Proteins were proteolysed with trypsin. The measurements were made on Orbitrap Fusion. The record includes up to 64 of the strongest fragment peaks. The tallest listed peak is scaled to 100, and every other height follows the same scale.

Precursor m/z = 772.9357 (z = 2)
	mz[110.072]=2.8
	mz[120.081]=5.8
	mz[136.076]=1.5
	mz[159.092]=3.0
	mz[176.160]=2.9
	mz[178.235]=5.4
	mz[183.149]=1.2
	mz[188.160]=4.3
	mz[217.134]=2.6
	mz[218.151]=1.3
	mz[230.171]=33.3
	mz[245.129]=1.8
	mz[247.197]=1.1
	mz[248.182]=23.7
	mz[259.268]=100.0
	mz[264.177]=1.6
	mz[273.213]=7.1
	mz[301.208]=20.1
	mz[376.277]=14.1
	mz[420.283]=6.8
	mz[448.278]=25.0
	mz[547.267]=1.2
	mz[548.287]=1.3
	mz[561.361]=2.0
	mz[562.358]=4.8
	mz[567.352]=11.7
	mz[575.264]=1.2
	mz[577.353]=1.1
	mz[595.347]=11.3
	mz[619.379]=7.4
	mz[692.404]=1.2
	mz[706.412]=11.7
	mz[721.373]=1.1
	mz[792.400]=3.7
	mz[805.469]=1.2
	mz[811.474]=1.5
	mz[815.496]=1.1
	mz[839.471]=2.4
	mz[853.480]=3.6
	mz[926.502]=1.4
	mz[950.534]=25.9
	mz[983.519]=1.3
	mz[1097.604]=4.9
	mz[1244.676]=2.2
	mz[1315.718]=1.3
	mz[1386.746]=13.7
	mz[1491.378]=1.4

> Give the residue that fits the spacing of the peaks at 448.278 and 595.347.
The difference is 147.069, which corresponds to phenylalanine (F), residue mass 147.068.

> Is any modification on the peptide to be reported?
Yes, modified as follows: a TMT 6/10/11-plex tag on the N-terminus and a TMT 6/10/11-plex tag on K9.

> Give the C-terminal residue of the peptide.
K, that is, lysine.

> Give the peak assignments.
120.081 is Imm-F, 159.092 is Imm-W, 217.134 is int FP-CO, 230.171 is intact tag, 245.129 is int FP, 273.213 is a(1), 301.208 is b(1), 376.277 is y(1), 420.283 is a(2), 448.278 is b(2), 562.358 is y(2), 567.352 is a(3), 575.264 is int PFSGW, 595.347 is b(3), 619.379 is y(3), 692.404 is b(4), 706.412 is y(4), 811.474 is a(5), 839.471 is b(5), 853.480 is y(5), 926.502 is b(6), 950.534 is y(6), 983.519 is b(7), 1097.604 is y(7), 1244.676 is y(8)

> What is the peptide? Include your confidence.
(tmt)-AFFPFSGWK(tmt) - almost certain, 99%